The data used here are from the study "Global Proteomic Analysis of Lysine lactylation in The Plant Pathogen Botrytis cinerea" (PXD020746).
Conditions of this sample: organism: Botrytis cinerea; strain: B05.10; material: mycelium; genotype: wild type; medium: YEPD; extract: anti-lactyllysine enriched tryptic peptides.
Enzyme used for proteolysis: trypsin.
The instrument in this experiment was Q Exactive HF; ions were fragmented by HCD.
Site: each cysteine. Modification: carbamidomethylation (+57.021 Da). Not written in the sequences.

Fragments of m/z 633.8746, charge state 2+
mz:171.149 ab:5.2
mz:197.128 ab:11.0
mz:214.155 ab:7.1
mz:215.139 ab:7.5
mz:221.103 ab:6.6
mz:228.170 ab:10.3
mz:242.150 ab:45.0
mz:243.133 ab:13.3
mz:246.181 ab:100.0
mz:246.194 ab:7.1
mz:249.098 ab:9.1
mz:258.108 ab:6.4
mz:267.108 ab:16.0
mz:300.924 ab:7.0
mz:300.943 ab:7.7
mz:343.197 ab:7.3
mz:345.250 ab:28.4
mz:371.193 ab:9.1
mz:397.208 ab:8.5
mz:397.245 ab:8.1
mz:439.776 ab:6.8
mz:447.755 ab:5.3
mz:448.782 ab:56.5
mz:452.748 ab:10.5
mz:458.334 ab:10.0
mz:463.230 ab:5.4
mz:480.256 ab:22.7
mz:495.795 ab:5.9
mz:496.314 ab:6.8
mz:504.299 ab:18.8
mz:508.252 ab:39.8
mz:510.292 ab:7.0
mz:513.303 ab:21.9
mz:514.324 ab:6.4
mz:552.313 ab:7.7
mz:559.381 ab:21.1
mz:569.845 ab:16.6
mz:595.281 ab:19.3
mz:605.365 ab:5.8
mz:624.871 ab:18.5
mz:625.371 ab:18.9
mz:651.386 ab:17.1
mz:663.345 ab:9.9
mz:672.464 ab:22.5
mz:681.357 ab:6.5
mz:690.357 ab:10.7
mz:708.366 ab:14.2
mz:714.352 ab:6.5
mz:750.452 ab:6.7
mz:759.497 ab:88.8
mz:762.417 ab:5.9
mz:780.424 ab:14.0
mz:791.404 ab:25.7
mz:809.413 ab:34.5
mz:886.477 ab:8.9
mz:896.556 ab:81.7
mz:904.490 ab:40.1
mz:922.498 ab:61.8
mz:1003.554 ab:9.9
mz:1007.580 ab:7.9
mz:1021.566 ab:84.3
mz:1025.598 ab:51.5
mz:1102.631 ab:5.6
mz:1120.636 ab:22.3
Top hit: GAIEHSITLVVK - very strong, 99%
Chemical formula: C57H99N15O17 | Precursor mass error: +0.2 ppm | Explained intensity: 86% | Bonds covered: 11 of 11 | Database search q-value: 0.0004 | Residues the ladder does not order: none
Marked peaks:
| m/z | ion |
|---|---|
| 197.13 | int IT-H2O |
| 214.16 | a3 |
| 215.14 | int IT |
| 228.17 | y2-H2O |
| 242.15 | b3 |
| 243.13 | int IE |
| 246.18 | y2 |
| 249.10 | int EH-H2O |
| 267.11 | int EH |
| 343.20 | a4 |
| 345.25 | y3 |
| 371.19 | b4 |
| 439.78 | y8-H2O^2 |
| 448.78 | y8^2 |
| 452.75 | b9-H2O^2 |
| 458.33 | y4 |
| 480.26 | a5 |
| 504.30 | y9-H2O^2 |
| 508.25 | b5 |
| 513.30 | y9^2 |
| 559.38 | y5 |
| 569.85 | y10^2 |
| 595.28 | b6 |
| 605.37 | y11^2 |
| 624.87 | precursor-H2O^2 |
| 625.37 | precursor-H2O^2 iso1 |
| 672.46 | y6 |
| 690.36 | b7-H2O |
| 708.37 | b7 |
| 759.50 | y7 |
| 791.40 | b8-H2O |
| 809.41 | b8 |
| 896.56 | y8 |
| 904.49 | b9-H2O |
| 922.50 | b9 |
| 1003.55 | b10-H2O |
| 1007.58 | y9-H2O |
| 1021.57 | b10 |
| 1025.60 | y9 |
| 1102.63 | b11-H2O |
| 1120.64 | b11 |